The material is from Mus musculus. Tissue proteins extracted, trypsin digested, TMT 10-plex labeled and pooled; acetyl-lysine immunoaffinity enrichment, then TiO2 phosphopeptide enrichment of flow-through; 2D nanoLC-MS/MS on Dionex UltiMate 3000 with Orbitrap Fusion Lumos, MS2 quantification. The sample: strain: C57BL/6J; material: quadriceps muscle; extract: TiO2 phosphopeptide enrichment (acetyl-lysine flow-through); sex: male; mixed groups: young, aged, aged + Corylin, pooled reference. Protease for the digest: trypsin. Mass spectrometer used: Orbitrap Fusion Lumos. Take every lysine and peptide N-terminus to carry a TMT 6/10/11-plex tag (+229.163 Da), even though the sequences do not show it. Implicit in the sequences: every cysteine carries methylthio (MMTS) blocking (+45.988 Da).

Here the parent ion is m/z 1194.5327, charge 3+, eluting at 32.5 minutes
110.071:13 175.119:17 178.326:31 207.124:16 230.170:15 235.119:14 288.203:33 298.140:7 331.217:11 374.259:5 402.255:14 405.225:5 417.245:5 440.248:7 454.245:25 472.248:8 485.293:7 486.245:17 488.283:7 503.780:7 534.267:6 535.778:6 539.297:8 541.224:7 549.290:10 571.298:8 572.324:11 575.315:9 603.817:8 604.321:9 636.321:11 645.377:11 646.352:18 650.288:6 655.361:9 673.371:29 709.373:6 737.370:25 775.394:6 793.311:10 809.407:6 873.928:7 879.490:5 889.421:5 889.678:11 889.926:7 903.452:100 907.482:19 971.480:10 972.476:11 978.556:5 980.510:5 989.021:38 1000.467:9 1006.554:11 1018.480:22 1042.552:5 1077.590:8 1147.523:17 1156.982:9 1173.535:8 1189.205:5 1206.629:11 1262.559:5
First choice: TAM[Oxidation]STPHVAEPAENEHDEQDEN[Deamidated]GAEASAELR, high
Elemental formula: C142[13C]4H226N41[15N]O61S
Precursor mass error: +1.8 ppm
Explained intensity: 69%
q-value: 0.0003
Protein: Moesin (Msn, P26041)
Position in protein: 465-495
Taxon: Mus musculus
Residues the ladder does not order: P6-H7, E10-Q19, G23-A24
Explained peaks: H immonium (110.071) | y1 (175.119) | internal PH-CO (207.124) | cleaved tag (230.170) | internal PH (235.119) | y2 (288.203) | internal AEP (298.140) | b1 (331.217) | a2 (374.259) | b2 (402.255) | internal PHVA (405.225) | y3 (417.245) | b3-CH4SO (485.293) | b7²⁺ (486.245) | y4 (488.283) | internal PHVAE (534.267) | b8²⁺ (535.778) | internal PAENE (541.224) | b3 (549.290) | b9²⁺ (571.298) | b4-CH4SO (572.324) | y5 (575.315) | b4 (636.321) | y6 (646.352) | b5-CH4SO (673.371) | a5 (709.373) | b5 (737.370) | y7 (775.394) | y9 (903.452) | b7-CH4SO (907.482) | b7 (971.480) | b7 M+1 (972.476) | y10-H2O (1000.467) | b8-CH4SO (1006.554) | y10 (1018.480) | b9-CH4SO (1077.590) | y11 (1147.523) | b10-CH4SO (1206.629) | y12 (1262.559)